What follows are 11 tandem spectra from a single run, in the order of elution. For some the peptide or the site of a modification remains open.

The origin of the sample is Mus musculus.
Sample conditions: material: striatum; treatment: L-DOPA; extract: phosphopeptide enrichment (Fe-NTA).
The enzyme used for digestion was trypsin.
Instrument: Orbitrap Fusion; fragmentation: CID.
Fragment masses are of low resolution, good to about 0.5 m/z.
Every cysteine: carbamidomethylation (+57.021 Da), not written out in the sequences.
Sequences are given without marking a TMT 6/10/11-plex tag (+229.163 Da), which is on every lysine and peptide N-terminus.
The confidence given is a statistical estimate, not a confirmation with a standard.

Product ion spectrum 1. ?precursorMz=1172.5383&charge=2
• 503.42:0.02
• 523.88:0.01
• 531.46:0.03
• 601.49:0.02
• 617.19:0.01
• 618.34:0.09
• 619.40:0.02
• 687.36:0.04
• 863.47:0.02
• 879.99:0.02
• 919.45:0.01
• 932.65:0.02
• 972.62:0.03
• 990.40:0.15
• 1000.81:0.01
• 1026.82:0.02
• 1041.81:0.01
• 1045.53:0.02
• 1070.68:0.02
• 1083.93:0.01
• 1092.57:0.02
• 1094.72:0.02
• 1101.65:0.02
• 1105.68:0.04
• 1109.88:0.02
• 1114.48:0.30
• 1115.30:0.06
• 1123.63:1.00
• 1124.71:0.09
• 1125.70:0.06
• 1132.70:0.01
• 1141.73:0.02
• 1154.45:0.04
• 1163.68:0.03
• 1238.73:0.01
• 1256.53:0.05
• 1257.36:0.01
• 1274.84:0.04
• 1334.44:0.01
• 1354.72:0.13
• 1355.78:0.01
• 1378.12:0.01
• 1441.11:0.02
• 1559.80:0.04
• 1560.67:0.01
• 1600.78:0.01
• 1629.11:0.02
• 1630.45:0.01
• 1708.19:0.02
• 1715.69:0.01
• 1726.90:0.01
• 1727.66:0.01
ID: GTDDSPKN(deam)S(ph)QEDLQDR, tentative
Assigned peaks:
531.46,y4
1070.68,y8
618.34,b4
1274.84,b8
972.62,y8-H3PO4
687.36,b5-H2O
1123.63,parent-H3PO4^2
1163.68,parent-H2O^2
619.40,b4 isotope

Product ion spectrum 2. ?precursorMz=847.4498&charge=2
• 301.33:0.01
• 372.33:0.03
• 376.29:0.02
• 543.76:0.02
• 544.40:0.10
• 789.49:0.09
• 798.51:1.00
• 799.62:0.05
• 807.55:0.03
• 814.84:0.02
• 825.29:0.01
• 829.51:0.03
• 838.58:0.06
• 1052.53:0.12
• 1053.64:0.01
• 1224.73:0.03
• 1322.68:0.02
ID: AAPSPASTAS(ph)PAK, tentative; AAPS(ph)PASTASPAK, speculative; AAPSPAS(ph)TASPAK, speculative; AAPSPAST(ph)ASPAK, speculative
Assigned peaks for the leading candidate:
376.29,y1
544.40,y3
1322.68,y11
301.33,b1
372.33,b2
1224.73,y11-H3PO4
1052.53,b10-H3PO4
798.51,parent-H3PO4^2
838.58,parent-H2O^2
1053.64,b10-H3PO4 isotope

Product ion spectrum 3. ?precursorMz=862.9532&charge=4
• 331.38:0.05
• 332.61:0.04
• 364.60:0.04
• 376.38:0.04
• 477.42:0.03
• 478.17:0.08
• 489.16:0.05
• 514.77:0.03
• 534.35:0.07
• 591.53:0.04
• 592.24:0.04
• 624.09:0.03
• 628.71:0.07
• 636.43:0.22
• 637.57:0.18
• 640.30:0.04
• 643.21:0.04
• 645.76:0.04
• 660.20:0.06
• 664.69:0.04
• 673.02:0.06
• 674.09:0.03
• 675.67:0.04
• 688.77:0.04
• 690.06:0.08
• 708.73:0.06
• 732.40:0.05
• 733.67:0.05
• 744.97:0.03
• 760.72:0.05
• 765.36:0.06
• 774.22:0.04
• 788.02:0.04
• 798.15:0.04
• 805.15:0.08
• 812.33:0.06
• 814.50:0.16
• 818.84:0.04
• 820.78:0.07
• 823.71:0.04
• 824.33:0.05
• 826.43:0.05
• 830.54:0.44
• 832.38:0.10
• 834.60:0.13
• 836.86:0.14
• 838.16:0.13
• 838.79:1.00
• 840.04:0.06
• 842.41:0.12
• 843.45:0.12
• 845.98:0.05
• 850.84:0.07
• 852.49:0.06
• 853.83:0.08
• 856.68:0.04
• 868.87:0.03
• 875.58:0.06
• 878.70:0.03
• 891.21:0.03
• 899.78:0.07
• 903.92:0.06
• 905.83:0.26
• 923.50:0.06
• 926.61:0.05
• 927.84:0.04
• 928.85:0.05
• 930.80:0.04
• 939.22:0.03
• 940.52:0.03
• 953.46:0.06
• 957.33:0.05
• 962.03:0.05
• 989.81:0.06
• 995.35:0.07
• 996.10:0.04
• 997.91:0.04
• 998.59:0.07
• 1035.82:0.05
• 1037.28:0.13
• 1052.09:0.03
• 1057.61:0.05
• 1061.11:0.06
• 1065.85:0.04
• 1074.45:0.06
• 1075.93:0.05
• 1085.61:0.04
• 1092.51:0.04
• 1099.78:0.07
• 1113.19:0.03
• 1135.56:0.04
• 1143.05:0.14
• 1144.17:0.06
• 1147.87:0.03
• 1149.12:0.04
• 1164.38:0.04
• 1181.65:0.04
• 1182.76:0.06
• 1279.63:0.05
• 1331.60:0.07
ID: VPSDVQVVQYQELKPDHSHS(ph)PYK isolated at M+1, fair
Assigned peaks:
376.38,y1
636.43,y3
940.52,y5
1279.63,y8
832.38,y16^3
1143.05,b16^2
836.86,b18^3
842.41,y5-H3PO4
905.83,b20-H3PO4^3

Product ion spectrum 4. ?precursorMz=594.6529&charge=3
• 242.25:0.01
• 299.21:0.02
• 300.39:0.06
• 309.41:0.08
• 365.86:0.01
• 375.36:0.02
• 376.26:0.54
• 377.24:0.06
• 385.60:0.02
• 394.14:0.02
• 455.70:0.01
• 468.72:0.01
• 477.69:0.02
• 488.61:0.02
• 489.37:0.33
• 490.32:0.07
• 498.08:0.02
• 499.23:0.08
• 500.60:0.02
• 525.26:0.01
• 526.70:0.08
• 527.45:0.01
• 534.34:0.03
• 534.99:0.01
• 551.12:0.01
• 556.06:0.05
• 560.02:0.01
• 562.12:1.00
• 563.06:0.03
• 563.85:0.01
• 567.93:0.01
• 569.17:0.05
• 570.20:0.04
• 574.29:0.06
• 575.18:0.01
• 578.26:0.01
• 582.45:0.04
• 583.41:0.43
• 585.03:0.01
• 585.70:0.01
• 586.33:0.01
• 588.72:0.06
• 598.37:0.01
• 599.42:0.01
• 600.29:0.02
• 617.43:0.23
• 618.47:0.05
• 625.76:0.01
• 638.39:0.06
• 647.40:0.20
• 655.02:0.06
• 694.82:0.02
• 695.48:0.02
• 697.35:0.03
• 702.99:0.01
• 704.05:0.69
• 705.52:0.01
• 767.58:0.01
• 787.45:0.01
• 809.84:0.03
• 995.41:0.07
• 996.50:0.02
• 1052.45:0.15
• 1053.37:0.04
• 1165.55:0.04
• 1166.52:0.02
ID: S(ph)SLPN(deam)GEGLQLK, fair
Assigned peaks:
376.26,y1
489.37,y2
617.43,y3
309.41,y3^2
995.41,b7
1052.45,b8
526.70,b8^2
1165.55,b9
583.41,b9^2
647.40,b10^2
704.05,b11^2
499.23,b3-H3PO4
534.34,b9-H3PO4^2
574.29,b9-H2O^2
638.39,b10-H2O^2
655.02,b11-H3PO4^2
694.82,b11-H2O^2
562.12,parent-H3PO4^3
588.72,parent-H2O^3
377.24,y1 isotope
490.32,y2 isotope
618.47,y3 isotope
996.50,b7 isotope
1053.37,b8 isotope
1166.52,b9 isotope

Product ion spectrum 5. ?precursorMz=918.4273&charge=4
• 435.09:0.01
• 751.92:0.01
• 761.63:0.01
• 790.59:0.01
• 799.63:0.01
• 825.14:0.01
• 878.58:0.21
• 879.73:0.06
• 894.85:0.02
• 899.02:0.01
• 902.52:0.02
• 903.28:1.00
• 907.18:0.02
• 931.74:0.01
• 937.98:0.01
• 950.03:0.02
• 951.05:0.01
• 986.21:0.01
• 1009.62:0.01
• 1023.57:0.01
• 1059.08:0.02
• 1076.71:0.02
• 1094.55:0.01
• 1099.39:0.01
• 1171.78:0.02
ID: GDMSDEDDENEFFDAPEIITM(ox)PENLGHK isolated at M+1, speculative; GDM(ox)SDEDDENEFFDAPEIITMPENLGHK isolated at M+1, speculative
Assigned peaks for the leading candidate: no assignments

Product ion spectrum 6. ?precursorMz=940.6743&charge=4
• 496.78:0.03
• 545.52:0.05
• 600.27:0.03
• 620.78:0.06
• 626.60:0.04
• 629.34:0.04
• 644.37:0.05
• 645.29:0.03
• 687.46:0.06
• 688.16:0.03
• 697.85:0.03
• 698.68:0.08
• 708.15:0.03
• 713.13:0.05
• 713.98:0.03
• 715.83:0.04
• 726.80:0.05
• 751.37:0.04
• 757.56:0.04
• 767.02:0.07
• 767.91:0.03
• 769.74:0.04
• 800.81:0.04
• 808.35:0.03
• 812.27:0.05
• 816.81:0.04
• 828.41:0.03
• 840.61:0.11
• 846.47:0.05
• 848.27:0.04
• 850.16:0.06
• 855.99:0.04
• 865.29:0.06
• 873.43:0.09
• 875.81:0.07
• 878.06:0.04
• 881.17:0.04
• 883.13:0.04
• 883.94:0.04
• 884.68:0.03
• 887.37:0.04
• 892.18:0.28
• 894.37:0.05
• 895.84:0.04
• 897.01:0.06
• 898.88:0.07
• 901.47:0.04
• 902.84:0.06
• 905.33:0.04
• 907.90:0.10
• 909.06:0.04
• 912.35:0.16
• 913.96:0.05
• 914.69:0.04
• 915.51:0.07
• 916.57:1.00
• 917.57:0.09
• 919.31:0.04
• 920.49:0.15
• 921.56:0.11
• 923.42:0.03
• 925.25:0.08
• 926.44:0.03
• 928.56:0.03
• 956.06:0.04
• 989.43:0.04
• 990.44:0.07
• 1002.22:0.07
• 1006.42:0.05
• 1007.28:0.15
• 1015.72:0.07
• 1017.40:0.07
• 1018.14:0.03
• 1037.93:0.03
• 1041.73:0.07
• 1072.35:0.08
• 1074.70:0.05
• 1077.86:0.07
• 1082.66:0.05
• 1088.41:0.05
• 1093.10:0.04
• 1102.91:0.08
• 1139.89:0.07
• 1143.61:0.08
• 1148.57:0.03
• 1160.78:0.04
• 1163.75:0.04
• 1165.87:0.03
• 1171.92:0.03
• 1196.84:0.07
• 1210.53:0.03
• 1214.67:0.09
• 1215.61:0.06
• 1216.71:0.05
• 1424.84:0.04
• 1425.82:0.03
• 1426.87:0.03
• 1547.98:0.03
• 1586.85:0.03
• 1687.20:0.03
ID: DSVLSYTSVRSNSSYLGSDEM(ox)GSGDELPCDMR, speculative; RAEMNGLAAQGRYEGSGDGGAAAQS(ph)LYIANHAY(ph) isolated at M+1, speculative; RAEMNGLAAQGRYEGS(ph)GDGGAAAQSLYIANHAY(ph) isolated at M+1, speculative
Assigned peaks for the leading candidate:
920.49,y7
644.37,b4
894.37,b6
1082.66,b8
916.57,y25-H2O^3
921.56,y7 isotope

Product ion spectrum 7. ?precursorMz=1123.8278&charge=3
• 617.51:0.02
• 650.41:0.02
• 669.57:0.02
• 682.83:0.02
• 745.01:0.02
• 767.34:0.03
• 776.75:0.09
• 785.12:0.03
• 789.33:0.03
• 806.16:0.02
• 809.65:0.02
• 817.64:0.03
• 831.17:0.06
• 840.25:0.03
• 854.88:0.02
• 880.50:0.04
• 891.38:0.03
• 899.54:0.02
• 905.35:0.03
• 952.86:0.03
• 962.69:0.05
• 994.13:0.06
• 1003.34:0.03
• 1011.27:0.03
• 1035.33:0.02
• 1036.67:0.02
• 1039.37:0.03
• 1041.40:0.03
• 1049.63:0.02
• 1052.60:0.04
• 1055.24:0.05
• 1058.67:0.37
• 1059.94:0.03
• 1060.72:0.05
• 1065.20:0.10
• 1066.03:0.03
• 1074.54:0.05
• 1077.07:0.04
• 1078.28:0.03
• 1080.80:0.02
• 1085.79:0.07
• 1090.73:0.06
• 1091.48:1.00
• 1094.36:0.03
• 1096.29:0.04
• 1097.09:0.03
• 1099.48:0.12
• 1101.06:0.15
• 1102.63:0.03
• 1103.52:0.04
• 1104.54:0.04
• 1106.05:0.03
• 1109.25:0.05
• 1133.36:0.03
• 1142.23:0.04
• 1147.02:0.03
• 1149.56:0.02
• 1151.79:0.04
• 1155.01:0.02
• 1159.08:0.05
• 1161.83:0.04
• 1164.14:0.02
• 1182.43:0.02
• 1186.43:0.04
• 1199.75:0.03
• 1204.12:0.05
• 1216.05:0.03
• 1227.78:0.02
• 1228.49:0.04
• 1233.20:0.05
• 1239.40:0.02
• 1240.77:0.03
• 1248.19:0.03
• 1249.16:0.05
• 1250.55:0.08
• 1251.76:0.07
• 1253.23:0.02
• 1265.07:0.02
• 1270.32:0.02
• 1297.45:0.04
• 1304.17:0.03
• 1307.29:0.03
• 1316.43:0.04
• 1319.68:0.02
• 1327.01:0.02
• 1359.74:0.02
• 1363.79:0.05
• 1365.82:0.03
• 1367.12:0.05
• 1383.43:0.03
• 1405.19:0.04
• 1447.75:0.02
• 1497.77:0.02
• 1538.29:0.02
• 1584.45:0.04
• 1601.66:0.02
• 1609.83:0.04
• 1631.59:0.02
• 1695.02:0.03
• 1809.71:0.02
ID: MGQAGS(ph)TISNS(ph)HAQPFDFPDDSQNAK isolated at M+1, tentative; MGQAGST(ph)ISNS(ph)HAQPFDFPDDSQNAK isolated at M+1, speculative; MGQAGS(ph)TIS(ph)NSHAQPFDFPDDSQNAK isolated at M+1, speculative; MGQAGSTIS(ph)NS(ph)HAQPFDFPDDSQNAK isolated at M+1, speculative
Assigned peaks for the leading candidate:
776.75,y5
891.38,y6
1103.52,y8
1250.55,y9
1609.83,y12
1631.59,b13
1065.20,y17-H3PO4^2
767.34,b13-H3PO4^2
1248.19,b21-H3PO4^2

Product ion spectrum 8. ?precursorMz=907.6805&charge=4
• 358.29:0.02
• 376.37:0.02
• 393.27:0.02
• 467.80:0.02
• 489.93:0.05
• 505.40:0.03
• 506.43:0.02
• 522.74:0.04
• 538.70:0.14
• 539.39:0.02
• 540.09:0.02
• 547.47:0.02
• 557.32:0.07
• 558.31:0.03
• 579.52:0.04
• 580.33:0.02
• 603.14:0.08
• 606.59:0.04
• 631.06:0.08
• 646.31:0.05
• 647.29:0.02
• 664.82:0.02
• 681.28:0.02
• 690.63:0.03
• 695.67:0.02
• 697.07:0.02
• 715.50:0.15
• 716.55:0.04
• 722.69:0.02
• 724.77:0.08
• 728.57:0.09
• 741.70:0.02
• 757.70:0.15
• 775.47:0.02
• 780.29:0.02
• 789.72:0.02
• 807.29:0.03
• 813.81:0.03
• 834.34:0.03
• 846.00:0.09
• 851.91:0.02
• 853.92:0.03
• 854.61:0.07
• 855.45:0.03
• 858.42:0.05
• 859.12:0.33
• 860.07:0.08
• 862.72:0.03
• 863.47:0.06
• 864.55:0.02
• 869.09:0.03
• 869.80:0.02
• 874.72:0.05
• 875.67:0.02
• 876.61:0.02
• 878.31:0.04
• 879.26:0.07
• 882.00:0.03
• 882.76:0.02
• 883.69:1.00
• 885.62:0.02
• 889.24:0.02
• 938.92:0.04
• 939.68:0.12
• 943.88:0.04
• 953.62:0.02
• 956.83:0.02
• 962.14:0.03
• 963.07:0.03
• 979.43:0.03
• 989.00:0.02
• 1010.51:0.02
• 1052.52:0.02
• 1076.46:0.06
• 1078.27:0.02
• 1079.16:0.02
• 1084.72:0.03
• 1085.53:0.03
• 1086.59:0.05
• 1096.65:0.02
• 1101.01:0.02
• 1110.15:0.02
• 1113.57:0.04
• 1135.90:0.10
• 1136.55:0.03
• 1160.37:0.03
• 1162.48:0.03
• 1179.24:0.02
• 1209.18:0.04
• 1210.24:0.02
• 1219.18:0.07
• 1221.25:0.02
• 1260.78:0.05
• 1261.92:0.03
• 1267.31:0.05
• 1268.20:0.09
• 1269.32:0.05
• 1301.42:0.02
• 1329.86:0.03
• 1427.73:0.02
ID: DVSDERLS(ph)PAKS(ph)PSLS(ph)PSPPS(ph)PIEK, speculative; DVSDERLS(ph)PAKSPS(ph)LS(ph)PSPPS(ph)PIEK, speculative; DVSDERLS(ph)PAKSPSLS(ph)PS(ph)PPS(ph)PIEK, speculative; DVSDERLS(ph)PAKS(ph)PSLSPS(ph)PPS(ph)PIEK, speculative
Assigned peaks for the leading candidate:
376.37,y1
505.40,y2
715.50,y4
979.43,y6
1076.46,y7
538.70,y7^2
1209.18,y17^2
646.31,b4
775.47,b5
1113.57,b8-H3PO4
557.32,b8-H3PO4^2
728.57,b15-H2O^3
1135.90,b16-H3PO4^2
757.70,b16-H3PO4^3
647.29,b4 isotope
716.55,y4 isotope

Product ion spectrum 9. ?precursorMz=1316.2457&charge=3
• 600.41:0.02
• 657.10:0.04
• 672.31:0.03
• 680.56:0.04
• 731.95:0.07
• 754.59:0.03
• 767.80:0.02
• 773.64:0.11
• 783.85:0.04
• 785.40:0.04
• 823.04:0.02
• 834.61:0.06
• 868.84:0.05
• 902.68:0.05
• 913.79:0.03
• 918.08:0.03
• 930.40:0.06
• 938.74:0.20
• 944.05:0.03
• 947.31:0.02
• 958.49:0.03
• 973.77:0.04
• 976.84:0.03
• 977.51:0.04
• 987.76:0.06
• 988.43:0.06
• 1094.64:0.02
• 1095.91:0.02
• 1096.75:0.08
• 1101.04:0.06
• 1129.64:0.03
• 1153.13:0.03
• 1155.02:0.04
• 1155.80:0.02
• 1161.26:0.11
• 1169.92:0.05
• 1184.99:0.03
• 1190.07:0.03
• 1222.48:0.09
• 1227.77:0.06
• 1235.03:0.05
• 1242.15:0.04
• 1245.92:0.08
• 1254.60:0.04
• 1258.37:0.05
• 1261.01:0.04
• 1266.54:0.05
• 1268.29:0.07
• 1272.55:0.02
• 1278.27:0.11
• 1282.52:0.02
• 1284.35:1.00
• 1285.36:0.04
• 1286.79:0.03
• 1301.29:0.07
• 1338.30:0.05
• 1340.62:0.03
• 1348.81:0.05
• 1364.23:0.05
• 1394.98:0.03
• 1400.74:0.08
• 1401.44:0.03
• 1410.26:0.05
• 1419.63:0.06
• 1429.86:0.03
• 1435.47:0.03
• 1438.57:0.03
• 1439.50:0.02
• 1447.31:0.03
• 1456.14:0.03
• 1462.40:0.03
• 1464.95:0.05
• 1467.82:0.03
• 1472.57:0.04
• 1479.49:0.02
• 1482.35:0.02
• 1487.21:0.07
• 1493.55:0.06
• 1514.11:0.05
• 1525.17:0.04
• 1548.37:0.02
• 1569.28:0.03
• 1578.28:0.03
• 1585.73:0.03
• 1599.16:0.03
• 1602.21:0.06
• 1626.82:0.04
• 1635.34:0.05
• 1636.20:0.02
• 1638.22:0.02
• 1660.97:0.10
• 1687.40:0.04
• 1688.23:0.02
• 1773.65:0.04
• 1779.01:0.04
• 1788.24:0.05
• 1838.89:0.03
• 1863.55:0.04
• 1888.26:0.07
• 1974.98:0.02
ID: GVNFAEEPMRSDS(ph)EN(deam)GEEEEAAEAGAFNAPVINR, speculative
Assigned peaks:
1129.64,y11
1400.74,y14
938.74,b15-H3PO4^2
1095.91,b18-H3PO4^2

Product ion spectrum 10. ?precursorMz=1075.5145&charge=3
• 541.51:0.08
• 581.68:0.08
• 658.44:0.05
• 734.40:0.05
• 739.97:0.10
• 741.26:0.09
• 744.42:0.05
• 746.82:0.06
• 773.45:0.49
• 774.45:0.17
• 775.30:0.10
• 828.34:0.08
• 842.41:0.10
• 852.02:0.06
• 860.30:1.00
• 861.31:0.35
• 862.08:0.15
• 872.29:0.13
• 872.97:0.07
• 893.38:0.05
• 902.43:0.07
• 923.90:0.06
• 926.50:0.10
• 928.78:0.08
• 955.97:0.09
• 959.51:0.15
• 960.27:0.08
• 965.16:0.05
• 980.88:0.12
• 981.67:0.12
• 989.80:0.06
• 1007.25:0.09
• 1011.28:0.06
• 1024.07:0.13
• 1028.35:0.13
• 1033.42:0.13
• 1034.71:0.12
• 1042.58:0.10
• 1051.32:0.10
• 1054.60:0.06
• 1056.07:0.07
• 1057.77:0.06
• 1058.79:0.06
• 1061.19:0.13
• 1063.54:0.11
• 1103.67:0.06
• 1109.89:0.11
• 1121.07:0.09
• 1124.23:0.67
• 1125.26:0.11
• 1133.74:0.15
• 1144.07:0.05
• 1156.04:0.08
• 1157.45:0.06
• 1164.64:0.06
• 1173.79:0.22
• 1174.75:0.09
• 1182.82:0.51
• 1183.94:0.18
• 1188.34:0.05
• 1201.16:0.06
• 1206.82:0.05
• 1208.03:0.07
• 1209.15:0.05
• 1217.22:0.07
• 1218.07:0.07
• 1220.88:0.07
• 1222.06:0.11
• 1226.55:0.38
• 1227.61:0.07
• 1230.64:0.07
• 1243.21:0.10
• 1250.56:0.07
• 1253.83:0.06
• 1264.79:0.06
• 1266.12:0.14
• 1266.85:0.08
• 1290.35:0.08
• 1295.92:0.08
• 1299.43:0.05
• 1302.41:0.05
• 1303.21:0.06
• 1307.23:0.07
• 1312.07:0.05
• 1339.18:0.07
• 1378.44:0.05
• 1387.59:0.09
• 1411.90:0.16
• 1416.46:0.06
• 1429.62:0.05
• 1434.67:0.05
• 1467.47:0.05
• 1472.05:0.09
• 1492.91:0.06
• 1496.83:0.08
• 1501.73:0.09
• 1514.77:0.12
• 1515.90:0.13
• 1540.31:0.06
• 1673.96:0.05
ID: IYIDS(ph)PTNTSISAASFSSLVSPQGGDGSR isolated at M+1, speculative; IYIDSPTN(deam)T(ph)SISAASFSSLVSPQGGDGSR, speculative; IYIDSPTNTSIS(ph)AASFSSLVSPQGGDGSR isolated at M+1, speculative; IYIDSPTNTS(ph)ISAASFSSLVSPQGGDGSR isolated at M+1, speculative
Assigned peaks for the leading candidate:
773.45,y8
860.30,y9
959.51,y10
741.26,y15^2
1303.21,y26^2
734.40,b4
1514.77,b11
1033.42,b17^2
1182.82,b20^2
1226.55,b21^2
842.41,y9-H2O
1496.83,b11-H2O
1024.07,b17-H2O^2
1124.23,b19-H2O^2
1173.79,b20-H2O^2
1042.58,parent-H3PO4^3
774.45,y8 isotope
861.31,y9 isotope
1515.90,b11 isotope

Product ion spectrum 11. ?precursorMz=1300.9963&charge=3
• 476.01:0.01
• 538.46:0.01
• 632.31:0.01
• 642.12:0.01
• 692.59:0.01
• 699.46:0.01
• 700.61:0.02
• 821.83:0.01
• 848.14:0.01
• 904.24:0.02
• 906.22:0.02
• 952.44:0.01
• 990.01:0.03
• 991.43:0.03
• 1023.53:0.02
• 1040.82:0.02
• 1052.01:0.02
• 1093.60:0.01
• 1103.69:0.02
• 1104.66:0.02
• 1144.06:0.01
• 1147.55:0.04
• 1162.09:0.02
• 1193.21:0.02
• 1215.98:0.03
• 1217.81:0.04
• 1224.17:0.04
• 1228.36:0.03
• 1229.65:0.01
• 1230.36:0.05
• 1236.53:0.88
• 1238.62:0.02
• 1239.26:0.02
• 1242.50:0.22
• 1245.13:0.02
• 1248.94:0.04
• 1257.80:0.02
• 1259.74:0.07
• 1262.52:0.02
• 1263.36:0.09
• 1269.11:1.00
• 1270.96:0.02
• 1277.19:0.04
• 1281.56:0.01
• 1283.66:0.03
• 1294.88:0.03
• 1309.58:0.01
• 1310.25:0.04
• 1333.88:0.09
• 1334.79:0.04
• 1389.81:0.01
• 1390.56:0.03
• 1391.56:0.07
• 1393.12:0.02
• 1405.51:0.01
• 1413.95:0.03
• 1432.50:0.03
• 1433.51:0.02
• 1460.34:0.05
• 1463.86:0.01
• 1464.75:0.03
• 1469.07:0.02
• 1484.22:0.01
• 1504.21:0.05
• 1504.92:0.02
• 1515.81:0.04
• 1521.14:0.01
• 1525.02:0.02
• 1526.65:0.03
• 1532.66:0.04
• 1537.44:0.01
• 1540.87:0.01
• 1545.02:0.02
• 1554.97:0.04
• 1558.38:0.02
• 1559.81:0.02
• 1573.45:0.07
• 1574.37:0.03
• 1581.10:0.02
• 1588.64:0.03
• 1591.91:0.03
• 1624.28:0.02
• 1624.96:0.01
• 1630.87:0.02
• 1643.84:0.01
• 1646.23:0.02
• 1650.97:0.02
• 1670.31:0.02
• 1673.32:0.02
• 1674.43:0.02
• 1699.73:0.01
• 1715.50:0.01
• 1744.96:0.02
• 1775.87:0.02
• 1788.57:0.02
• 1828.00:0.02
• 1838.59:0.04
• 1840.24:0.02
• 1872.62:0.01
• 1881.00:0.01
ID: unknown